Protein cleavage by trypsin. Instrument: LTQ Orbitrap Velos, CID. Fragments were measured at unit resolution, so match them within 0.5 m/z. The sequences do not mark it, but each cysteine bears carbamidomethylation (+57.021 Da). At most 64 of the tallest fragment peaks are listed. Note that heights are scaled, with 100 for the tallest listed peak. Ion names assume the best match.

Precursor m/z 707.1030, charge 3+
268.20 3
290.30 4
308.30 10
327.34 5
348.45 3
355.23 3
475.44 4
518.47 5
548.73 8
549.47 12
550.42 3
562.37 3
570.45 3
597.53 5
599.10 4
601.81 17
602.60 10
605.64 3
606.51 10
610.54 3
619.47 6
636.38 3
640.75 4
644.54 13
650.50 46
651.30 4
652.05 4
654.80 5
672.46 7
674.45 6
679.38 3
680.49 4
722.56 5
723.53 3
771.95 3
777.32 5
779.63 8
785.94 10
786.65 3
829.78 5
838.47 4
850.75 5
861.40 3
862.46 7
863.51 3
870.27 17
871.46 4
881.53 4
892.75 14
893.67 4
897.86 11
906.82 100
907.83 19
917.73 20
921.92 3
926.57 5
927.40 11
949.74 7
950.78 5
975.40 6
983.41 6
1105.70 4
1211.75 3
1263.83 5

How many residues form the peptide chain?
Length: 20 residues.

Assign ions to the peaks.
268.20	y2
290.30	b3-H2O
308.30	b3
518.47	b5
549.47	y5
550.42	y5 isotope
601.81	y12 2+
644.54	y6-H2O
650.50	y18 3+
785.94	b15 2+
850.75	y8
870.27	b17 2+
897.86	y17-H2O 2+
906.82	y17 2+
917.73	b8
975.40	y18 2+
983.41	b19 2+
1105.70	y11

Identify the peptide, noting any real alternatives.
1. VAHPIR[+10.0083]PK[+8.0142]PPSATSIPAILK[+8.0142] (prob. 99%)

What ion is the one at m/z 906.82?
That's y17 2+ at m/z 906.82, in other words the last 17 residues (PIRPKPPSATSIPAILK), charge 2+.

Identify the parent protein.
Pre-mRNA-processing factor 19 (Prpf19, Q99KP6), residues 57 to 76.

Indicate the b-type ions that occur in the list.
b3, b5, b8, b15, b17 and b19.

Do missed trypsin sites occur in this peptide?
None.